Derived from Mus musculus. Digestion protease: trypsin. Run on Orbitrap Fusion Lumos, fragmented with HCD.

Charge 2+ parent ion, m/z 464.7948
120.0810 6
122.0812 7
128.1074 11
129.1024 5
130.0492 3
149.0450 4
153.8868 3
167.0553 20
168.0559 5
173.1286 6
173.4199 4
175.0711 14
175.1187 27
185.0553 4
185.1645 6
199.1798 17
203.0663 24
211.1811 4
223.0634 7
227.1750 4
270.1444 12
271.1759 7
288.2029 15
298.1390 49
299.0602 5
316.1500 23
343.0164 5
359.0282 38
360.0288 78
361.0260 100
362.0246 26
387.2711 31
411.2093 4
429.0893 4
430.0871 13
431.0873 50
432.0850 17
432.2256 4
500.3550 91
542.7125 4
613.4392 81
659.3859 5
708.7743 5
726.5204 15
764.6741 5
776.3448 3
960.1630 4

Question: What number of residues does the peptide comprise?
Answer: It has 8 residues.

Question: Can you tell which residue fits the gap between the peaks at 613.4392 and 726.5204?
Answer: Measured gap 113.0812 versus residue mass 113.0841: a match to leucine or isoleucine (L/I).

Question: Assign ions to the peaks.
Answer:
y1 +R: 175.1187
y2 +L: 288.2029
y3 +V: 387.2711
y4 +L: 500.3550
y5 +I: 613.4392
y6 +L: 726.5204
b2 +DS: 203.0663
b3 +L: 316.1500
y2-17: 271.1759
b2-18: 185.0553
b3-18: 298.1390
a2: 175.0711
internal LI-28: 199.1798
internal LI: 227.1750

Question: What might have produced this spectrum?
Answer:
1. DSLILVLR	high, 99%

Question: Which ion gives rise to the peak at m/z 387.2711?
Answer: Peak m/z 387.2711 -> y3: the last 3 residues (VLR), charge 1+.

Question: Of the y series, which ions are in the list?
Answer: y1, y2, y3, y4, y5 and y6.

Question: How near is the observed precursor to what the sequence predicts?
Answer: Theoretical m/z = 464.7949, thus error = -0.3 ppm.